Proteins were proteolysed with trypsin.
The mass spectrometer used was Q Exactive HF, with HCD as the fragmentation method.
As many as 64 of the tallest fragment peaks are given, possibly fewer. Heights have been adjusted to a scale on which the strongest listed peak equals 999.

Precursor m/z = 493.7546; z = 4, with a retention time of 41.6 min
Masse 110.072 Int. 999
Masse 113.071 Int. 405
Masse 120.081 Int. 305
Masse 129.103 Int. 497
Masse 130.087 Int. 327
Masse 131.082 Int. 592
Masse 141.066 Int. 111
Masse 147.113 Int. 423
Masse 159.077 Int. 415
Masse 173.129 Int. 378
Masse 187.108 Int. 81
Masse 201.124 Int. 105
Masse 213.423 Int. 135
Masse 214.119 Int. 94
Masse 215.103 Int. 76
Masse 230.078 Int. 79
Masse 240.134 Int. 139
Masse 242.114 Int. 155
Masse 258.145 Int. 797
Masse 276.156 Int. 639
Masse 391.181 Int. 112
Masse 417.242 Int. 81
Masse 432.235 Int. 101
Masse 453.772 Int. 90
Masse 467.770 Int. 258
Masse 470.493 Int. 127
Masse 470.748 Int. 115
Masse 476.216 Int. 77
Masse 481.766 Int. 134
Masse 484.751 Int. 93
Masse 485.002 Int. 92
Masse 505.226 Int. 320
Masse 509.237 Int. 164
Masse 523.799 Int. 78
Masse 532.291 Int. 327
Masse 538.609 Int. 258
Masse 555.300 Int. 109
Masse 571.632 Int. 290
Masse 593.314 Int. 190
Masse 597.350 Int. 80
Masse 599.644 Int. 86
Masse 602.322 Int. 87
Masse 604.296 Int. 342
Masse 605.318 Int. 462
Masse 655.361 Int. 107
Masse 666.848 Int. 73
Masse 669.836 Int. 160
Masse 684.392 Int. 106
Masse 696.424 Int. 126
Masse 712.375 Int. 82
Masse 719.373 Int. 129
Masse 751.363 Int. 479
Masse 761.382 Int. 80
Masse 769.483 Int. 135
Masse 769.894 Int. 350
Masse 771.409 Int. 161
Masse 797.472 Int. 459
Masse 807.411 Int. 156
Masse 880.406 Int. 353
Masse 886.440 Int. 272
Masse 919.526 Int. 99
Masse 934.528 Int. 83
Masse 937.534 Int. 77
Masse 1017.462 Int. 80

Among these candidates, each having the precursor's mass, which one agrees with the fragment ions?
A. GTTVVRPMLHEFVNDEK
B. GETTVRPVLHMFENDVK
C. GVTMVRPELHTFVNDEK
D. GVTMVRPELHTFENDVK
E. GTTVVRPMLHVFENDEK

Choose A, GTTVVRPMLHEFVNDEK.

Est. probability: 0.99
Fragment matches: 147.113 is y1, 276.156 is y2, 391.181 is y3, 505.226 is y4, 604.296 is y5, 751.363 is y6, 880.406 is y7, 1017.462 is y8, 509.237 is y8(2+), 807.411 is y13(2+), 538.609 is y13(3+), 571.632 is y14(3+), 605.318 is y15(3+), 159.077 is b2, 129.103 is y1-H2O, 130.087 is y1-NH3, 258.145 is y2-H2O, 141.066 is b2-H2O, 242.114 is b3-H2O, 937.534 is b9-H2O, 602.322 is b11-H2O(2+), 131.082 is a2, 173.129 is int TV-CO, 201.124 is int TV, 214.119 is int VN, 230.078 is int ND, 476.216 is int FVND, 110.072 is Imm-H, 120.081 is Imm-F